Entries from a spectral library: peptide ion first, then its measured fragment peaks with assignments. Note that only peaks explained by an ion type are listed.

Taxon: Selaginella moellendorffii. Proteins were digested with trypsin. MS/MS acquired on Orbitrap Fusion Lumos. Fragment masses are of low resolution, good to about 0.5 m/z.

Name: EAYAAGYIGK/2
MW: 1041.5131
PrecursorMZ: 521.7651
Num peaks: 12
317.3 6 y3
346.2 5 b3-H2O
417.3 13 b4-H2O
480.5 5 y4
513.0 100 p-H2O++
537.4 29 y5
538.4 11 y5 isotope
545.2 5 b6-H2O
608.5 19 y6
609.5 5 y6 isotope
679.5 8 y7
821.6 6 b8-H2O
Match probability: 0.99

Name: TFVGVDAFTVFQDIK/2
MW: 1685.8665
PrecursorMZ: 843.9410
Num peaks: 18
503.5 18 y4
504.5 20 b5
650.5 55 y5
720.0 49 y13++
749.6 30 y6
819.7 38 b8-H2O
820.7 17 b8-H2O isotope
835.0 27 p-H2O++
850.7 17 y7
997.8 58 y8
998.8 20 y8 isotope
1037.8 25 b10
1068.8 36 y9
1069.8 18 y9 isotope
1183.8 100 y10
1282.9 23 y11
1340.0 53 y12
1340.9 20 y12 isotope
Match probability: 0.99

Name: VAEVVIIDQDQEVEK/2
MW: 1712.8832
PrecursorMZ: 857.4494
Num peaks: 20
399.3 14 b4
498.4 21 b5
611.6 34 b6
724.6 29 b7
725.6 9 b7 isotope
747.5 20 y6
839.7 40 b8
848.6 16 p-H2O++
875.7 12 y7
990.7 100 y8
991.6 17 y8 isotope
1103.8 48 y9
1104.8 25 y9 isotope
1210.9 8 b11
1216.9 44 y10
1217.8 23 y10 isotope
1316.0 17 y11
1339.9 11 b12
1439.1 15 b13
1568.1 18 b14
Match probability: 0.99

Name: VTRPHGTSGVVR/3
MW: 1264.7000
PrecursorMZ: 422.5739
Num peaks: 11
373.3 2 y3
416.8 100 p-H2O+++
430.4 3 y4
517.3 6 y5
518.5 3 y5 isotope
533.6 5 y10++
584.2 12 y11++
591.5 5 b5
618.5 2 y6
675.6 6 y7
676.6 3 y7 isotope
Match probability: 0.99